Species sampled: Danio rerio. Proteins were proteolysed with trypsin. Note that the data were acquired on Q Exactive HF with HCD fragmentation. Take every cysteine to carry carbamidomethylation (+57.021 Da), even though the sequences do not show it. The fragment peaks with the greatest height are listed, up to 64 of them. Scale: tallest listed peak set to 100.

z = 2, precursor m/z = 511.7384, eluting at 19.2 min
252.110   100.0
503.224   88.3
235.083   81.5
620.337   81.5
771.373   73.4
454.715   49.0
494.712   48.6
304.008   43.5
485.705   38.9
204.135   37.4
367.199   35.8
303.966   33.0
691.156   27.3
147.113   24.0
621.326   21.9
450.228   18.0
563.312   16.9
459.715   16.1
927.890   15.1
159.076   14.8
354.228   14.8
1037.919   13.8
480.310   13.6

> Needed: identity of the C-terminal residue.
Lysine, K.

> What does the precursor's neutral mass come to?
1021.462 Da [(m/z − 1.00728) × 2].

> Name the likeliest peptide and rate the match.
NHFEQYGK [firm]

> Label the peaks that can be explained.
y1	147.113
y2	204.135
y3	367.199
y6	771.373
y7^2	454.715
b2	252.110
b2-NH3	235.083
precursor-NH3^2	503.224

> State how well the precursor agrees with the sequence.
Computed m/z 511.7381, giving +0.5 ppm error.